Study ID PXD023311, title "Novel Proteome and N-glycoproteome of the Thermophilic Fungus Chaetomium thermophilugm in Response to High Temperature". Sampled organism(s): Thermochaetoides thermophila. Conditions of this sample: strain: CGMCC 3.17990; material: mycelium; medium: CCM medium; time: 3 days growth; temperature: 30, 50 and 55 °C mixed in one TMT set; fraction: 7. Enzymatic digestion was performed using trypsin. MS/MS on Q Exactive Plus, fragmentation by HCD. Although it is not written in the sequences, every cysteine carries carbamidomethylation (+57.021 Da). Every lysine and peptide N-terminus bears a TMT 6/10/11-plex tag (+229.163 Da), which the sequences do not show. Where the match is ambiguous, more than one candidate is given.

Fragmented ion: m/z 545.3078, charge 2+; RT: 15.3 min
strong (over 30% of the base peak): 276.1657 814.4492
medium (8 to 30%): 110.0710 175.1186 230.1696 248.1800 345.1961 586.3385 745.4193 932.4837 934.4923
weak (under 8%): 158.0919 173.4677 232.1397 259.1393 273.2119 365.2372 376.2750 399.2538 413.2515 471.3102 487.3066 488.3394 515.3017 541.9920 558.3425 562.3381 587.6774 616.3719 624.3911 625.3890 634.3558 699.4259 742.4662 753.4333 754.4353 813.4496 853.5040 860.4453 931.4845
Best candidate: N[Deamidated]GLAIDTR 0.99
Modifications: deamidation on N1
Calculated monoisotopic mass: 1088.6029 Da
Precursor error: -1.7 ppm
Matched intensity: 69%
Bonds covered: 6 of 7
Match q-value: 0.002
Protein: ATP-dependent 6-phosphofructokinase (CTHT_0014530, G0S1R4)
Measured neutral mass: 1088.601 Da
Residues whose order the peaks leave open: G2-L3
Annotation: 276.1657 y2, 814.4492 b6, 345.1961 b1, 745.4193 y7, 586.3385 b4, 230.1696 intact tag, 175.1186 y1, 699.4259 b5, 515.3017 b3, 259.1393 y2-NH3, 158.0919 y1-NH3, 487.3066 a3, 558.3425 a4